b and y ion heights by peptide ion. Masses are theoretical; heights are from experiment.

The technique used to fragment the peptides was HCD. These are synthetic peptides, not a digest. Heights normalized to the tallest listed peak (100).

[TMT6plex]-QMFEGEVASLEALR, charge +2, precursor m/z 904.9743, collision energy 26
1634.830	27 b13
1521.746	16 b12
1451.720	100 y13
1450.708	49 b11
1320.679	59 y12
1208.582	13 b9
1173.611	43 y11
1121.550	33 b8
1050.513	32 b7
1044.568	82 y10
987.547	10 y9
951.444	52 b6
858.504	41 y8
822.402	13 b5
765.380	72 b4
759.436	20 y7
688.399	15 y6
636.338	41 b3
601.367	9 y5
489.269	62 b2
488.283	10 y4
359.240	64 y3
358.229	87 b1
288.203	7 y2
175.119	61 y1

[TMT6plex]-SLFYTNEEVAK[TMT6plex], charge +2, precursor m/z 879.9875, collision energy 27
1442.773	13 y10
1383.699	24 b10
1329.689	38 y9
1312.662	23 b9
1213.594	27 b8
1182.620	50 y8
1084.551	22 b7
1019.557	56 y7
955.509	15 b6
918.509	39 y6
841.466	37 b5
804.466	26 y5
740.418	61 b4
675.424	42 y4
577.355	100 b3
546.381	52 y3
447.313	78 y2
430.286	92 b2
376.276	92 y1
317.202	58 b1

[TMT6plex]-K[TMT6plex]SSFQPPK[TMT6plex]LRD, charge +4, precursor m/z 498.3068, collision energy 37
954.593	17 y6
857.541	4 y5
702.396	13 y10++
658.880	4 y9++
615.866	9 b7++
615.364	9 y8++
567.694	35 b9+++
541.830	4 y7++
529.999	39 b8+++
518.813	100 b5++
477.800	30 y6++
454.784	65 b4++
403.230	4 y3
381.250	43 b3++
380.748	4 y4++
337.734	9 b2++
294.218	13 b1++

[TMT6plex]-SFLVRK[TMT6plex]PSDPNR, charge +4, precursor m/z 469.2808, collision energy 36
832.524	1 b5
676.423	3 b4
588.274	2 y5
577.355	14 b3
567.335	7 b11+++
529.320	2 b10+++
496.969	100 b9+++
464.271	12 b2
458.627	2 b8+++
416.766	4 b5++
397.266	2 b6+++
386.215	79 y3
343.167	2 y6++
317.202	3 b1
175.119	19 y1

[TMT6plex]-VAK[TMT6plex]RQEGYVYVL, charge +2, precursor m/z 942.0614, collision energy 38
1554.884	6 y11
1489.889	2 b9
1390.821	3 b8
1227.757	2 b7
1170.736	2 b6
1126.589	3 y9
876.514	33 b11++
826.980	98 b10++
777.946	2 y11++
757.534	4 b3
745.448	98 b9++
695.914	100 b8++
614.382	24 b7++
585.872	31 b6++
400.276	5 b2
329.239	15 b1
231.170	9 y2
132.102	1 y1

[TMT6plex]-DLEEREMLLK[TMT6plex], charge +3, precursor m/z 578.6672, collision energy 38
1245.635	2 b8
862.527	16 y5
733.484	19 y4
716.366	21 b4
695.402	48 y9++
679.863	10 b9++
638.860	6 y8++
623.321	13 b8++
602.444	35 y3
587.324	69 b3
574.339	100 y7++
566.779	10 b7++
509.818	27 y6++
489.360	69 y2
458.281	15 b2
436.737	24 b5++
376.276	67 y1
345.197	37 b1

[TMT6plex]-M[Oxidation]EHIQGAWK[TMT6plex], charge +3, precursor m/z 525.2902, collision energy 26
1012.508	3 b7
931.556	3 y6
884.450	2 b5
818.472	42 y5
756.391	26 b4
690.414	100 y4
643.307	51 b3
633.392	18 y3
599.797	5 b8++
562.355	63 y2
534.811	3 y7++
506.758	54 b7++
506.248	6 b2
471.239	33 b6++
466.282	15 y6++
442.729	75 b5++
409.740	15 y5++
378.699	31 b4++
376.276	36 y1
322.157	50 b3++
281.681	6 y2++

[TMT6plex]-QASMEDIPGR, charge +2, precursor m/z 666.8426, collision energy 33
1158.566	5 b9
1004.492	24 b7
975.456	17 y9
904.419	8 y8
891.408	100 b6
776.381	10 b5
647.338	3 b4
557.304	7 y5
516.298	3 b3
442.277	100 y4
429.266	4 b2
358.229	18 b1
329.193	21 y3
175.119	18 y1

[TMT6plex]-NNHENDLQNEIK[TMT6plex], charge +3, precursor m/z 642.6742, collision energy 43
953.427	17 b6
860.504	4 y5
838.401	5 b5
732.445	18 y4
724.358	8 b4
618.402	14 y3
595.315	24 b3
533.759	7 b7++
489.360	33 y2
477.217	100 b6++
458.256	52 b2
419.704	26 b5++
376.276	51 y1
362.682	35 b4++
344.213	13 b1
298.161	25 b3++

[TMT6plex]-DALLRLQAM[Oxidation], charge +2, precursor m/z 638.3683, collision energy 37
1110.683	3 b8
931.539	13 y8
911.588	8 b6
860.502	4 y7
798.503	6 b5
747.418	3 y6
642.402	51 b4
555.845	38 b8++
529.318	100 b3
520.327	55 b7++
456.297	9 b6++
416.234	26 b2
399.755	37 b5++
345.197	47 b1
237.090	12 y2
166.053	17 y1